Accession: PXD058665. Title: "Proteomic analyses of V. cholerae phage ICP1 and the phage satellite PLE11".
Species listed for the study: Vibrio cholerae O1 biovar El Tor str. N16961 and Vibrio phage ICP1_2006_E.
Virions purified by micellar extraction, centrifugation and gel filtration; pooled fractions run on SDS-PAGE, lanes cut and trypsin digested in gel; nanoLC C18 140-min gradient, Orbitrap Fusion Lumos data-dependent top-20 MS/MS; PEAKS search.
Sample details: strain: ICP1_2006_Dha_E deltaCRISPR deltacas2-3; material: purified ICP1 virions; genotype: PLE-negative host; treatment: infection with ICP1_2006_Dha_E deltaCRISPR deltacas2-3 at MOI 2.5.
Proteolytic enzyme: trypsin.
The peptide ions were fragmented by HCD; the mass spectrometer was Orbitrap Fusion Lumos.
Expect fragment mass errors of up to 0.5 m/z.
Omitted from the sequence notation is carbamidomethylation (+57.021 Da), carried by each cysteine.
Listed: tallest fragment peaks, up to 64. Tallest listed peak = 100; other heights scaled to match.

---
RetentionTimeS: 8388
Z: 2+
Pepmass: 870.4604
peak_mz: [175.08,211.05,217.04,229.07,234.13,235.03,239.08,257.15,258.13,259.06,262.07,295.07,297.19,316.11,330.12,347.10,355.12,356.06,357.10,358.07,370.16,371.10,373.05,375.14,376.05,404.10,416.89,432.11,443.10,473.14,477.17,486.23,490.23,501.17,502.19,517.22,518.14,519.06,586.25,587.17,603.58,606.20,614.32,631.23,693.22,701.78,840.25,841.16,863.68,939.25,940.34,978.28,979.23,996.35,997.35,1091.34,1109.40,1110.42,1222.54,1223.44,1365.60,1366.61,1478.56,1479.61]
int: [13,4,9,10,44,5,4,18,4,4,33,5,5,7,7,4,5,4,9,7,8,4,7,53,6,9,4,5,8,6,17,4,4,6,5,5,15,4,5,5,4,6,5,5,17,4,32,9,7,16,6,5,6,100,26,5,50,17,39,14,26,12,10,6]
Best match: NFLE(+14.02)LLGVFSESNTR
Confidence: probable, 90%
Chemical formula: C78H122N20O25
Theoretical neutral mass: 1738.8890 Da
Precursor mass error: +9.9 ppm
Backbone bonds with an ion: 11 of 14
From protein: Putative major head protein (ORF122, F1D1E5)
Location: 24-38
Neutral mass: 1738.906 Da
Fragment assignments: y1 = 175.08, y4 = 477.17, y5 = 606.20, y6 = 693.22, y7 = 840.25, y8 = 939.25, y9 = 996.35, y10 = 1109.40, y11 = 1222.54, y12 = 1365.60, y13 = 1478.56, b2 = 262.07, b3 = 375.14, b4 = 518.14, b5 = 631.23, y3-NH3 = 373.05, y9-H2O = 978.28, b3-H2O = 357.10, b4-NH3 = 501.17, b5-NH3 = 614.32, a2 = 234.13, a3 = 347.10, a4 = 490.23, b3 isotope = 376.05, b4 isotope = 519.06, y7 isotope = 841.16, y8 isotope = 940.34, y9 isotope = 997.35, y10 isotope = 1110.42, y11 isotope = 1223.44, y12 isotope = 1366.61, y13 isotope = 1479.61